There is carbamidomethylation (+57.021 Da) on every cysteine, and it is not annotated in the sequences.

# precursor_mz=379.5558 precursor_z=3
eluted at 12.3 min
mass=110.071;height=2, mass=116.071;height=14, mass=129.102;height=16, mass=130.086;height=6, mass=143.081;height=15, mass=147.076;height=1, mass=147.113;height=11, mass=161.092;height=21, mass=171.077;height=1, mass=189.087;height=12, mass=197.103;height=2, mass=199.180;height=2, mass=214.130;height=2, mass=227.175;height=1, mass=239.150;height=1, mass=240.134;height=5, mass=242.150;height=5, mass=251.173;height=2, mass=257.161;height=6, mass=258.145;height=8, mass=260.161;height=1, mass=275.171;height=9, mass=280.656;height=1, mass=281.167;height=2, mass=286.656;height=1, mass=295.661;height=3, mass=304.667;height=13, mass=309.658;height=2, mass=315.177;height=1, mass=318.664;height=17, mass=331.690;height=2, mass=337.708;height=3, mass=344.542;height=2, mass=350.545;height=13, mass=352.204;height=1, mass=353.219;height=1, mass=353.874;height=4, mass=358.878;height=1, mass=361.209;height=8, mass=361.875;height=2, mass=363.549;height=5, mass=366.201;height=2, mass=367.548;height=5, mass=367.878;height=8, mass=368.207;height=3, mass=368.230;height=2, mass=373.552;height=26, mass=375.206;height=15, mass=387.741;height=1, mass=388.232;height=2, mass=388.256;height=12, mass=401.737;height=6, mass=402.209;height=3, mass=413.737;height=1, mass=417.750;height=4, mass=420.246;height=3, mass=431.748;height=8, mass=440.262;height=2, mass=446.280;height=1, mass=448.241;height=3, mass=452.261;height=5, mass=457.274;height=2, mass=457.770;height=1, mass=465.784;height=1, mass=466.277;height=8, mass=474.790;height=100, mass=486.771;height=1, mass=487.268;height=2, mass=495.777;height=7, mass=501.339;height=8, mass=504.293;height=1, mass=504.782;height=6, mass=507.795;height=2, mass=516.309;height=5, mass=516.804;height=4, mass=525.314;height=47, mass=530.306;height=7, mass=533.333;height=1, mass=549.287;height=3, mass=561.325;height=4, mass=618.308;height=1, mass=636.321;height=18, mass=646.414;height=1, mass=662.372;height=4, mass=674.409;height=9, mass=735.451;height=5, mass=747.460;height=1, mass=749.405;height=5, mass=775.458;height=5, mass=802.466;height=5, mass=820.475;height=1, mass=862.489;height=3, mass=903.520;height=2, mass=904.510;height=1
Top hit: STGRPHIIQK, almost certain, 99%
PTMs: none
Calculated mass: 1135.6462 Da
Residues whose order the peaks leave open: P5-H6
Peak annotations:
imm(H): 110.071
y1-H2O: 129.102
y1-NH3: 130.086
y1: 147.113
a2: 161.092
b2-H2O: 171.077
b2: 189.087
internal-II-CO: 199.180
internal-GR: 214.130
internal-II: 227.175
internal-IQ: 242.150
y4^2: 251.173
y2-H2O: 257.161
y2-NH3: 258.145
y2: 275.171
b6-H2O^2: 309.658
internal-TGR: 315.177
b6^2: 318.664
y9^3: 350.545
b7-H2O^2: 366.201
y6^2: 368.230
precursor-H2O^3: 373.552
b7^2: 375.206
y3: 388.256
b4: 402.209
b8^2: 431.748
y7^2: 446.280
internal-GRPH: 448.241
y8-NH3^2: 466.277
y8^2: 474.790
b9-H2O^2: 486.771
b9-NH3^2: 487.268
b9^2: 495.777
y4: 501.339
y9-H2O^2: 516.309
y9-NH3^2: 516.804
y9^2: 525.314
b6-H2O: 618.308
b6: 636.321
y6: 735.451
b7: 749.405
b8: 862.489

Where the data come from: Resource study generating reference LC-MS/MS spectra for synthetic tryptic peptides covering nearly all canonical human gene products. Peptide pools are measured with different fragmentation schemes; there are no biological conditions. The spectra were recorded with HCD fragmentation. The sample consists of synthetic peptides.